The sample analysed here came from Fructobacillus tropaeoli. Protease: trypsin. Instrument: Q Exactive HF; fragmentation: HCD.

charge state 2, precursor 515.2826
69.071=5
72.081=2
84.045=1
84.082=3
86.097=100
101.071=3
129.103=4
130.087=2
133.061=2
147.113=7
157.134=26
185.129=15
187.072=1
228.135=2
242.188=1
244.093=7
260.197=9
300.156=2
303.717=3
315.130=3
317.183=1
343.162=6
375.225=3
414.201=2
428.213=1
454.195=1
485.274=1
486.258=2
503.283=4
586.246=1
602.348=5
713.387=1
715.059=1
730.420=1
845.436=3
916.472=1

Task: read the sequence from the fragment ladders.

The precursor sits at m/z 515.2826 with charge 2+, so the neutral mass is 1028.551 Da.

y series read C-terminus first; origin at water plus a proton (19.018):
y1 147.113: +128.095 = K
y2 260.197: +113.084 = L/I
y3 375.225: +115.028 = D
y4 503.283: +128.058 = Q
y5 602.348: +99.065 = V
y6 730.420: +128.072 = Q
y7 845.436: +115.016 = D
y8 916.472: +71.036 = A
Difference between MH+ and the last y ion: 113.09 = L/I

From a start of one proton (1.007), the b ions read from the N-terminal end:
b2 185.129: +184.122 = a gap (could be A + L/I, in either order)
b3 300.156: +115.027 = D
b4 428.213: +128.057 = Q

The assignment is IADQVQDIK, and calculation gives its mass as 1028.550 Da. These steps cannot tell L from I.

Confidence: secure
Peak identities: 147.113: y1; 260.197: y2; 375.225: y3; 503.283: y4; 602.348: y5; 730.420: y6; 845.436: y7; 916.472: y8; 185.129: b2; 300.156: b3; 428.213: b4; 129.103: y1-H2O; 130.087: y1-NH3; 242.188: y2-H2O; 485.274: y4-H2O; 486.258: y4-NH3; 713.387: y6-NH3; 157.134: a2; 187.072: int. AD; 228.135: int. QV; 244.093: int. DQ; 315.130: int. ADQ; 343.162: int. DQV; 414.201: int. ADQV; 72.081: immonium V; 84.045: immonium Q-NH3; 84.082: immonium K-NH3; 86.097: immonium L/I; 101.071: immonium Q